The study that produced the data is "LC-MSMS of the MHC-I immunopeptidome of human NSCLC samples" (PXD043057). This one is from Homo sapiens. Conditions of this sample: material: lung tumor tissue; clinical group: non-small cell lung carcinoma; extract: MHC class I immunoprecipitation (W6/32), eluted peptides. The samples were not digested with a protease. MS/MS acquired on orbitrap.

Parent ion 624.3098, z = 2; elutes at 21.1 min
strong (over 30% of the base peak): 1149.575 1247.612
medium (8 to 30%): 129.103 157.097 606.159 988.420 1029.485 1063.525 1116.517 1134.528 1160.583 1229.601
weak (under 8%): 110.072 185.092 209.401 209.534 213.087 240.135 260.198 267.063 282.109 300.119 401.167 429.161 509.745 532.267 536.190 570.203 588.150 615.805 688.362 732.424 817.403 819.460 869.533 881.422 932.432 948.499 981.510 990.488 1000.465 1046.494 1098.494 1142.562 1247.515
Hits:
1) SPDESKTNEKL - 99%
Elemental formula: C51H86N14O22
Precursor error: +0.8 ppm
Matched intensity: 51%
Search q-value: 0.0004
Measured neutral mass: 1246.605 Da
Residues whose order the peaks leave open: K6-E9
Ions assigned:
* 157.097 = a2
* 185.092 = b2
* 260.198 = y2
* 282.109 = b3-H2O
* 300.119 = b3
* 401.167 = a4
* 429.161 = b4
* 532.267 = y9++
* 732.424 = y6
* 819.460 = y7
* 948.499 = y8
* 988.420 = b9
* 1046.494 = y9-NH3
* 1063.525 = y9
* 1116.517 = b10
* 1142.562 = y10-H2O
* 1160.583 = y10
* 1247.612 = parent